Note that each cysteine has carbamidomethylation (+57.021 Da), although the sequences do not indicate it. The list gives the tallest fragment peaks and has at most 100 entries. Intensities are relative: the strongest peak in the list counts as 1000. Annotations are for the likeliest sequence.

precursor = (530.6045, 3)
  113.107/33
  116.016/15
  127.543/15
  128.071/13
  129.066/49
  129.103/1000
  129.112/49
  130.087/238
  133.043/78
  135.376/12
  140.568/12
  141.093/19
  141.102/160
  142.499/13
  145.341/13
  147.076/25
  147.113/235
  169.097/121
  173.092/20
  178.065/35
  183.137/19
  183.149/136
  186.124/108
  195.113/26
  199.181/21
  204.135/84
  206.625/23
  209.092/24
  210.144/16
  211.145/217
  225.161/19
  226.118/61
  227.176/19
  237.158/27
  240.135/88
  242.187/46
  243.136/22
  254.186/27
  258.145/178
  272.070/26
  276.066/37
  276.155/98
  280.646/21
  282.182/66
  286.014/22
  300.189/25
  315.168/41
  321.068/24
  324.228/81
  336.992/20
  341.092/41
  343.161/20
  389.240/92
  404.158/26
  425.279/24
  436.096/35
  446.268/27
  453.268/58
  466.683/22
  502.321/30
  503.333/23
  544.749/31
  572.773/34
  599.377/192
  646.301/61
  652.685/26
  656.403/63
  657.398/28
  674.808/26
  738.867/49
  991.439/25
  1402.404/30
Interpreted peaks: [(147.11, "y1 +K"), (276.16, "y2 +E"), (389.24, "y3 +L"), (502.32, "y4 +L"), (599.38, "y5 +P"), (300.19, "y5^2"), (674.81, "y10^2"), (738.87, "y11^2 +K"), (242.19, "b2 +LK"), (991.44, "b7"), (544.75, "b8^2 +P"), (129.10, "y1-H2O"), (130.09, "y1-NH3"), (258.15, "y2-H2O"), (225.16, "b2-NH3"), (324.23, "internal PLL"), (453.27, "internal PLLE"), (133.04, "immonium C(cam)")]
Top candidate: LKECCEK[Carbamyl]PLLEK [fairly high]
Monoisotopic mass: 1588.7953 Da; Precursor error: -2.3 ppm; Explained intensity: 53%; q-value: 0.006; Protein: Albumin (ALB, P02768); Species: Homo sapiens; Observed mass: 1588.792 Da; Order taken from the database: E3-K7

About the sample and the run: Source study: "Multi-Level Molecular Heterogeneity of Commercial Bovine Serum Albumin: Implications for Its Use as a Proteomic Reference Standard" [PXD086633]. The sample is from Bos taurus. Proteolysis: trypsin. Instrument: Q Exactive; fragmentation: HCD.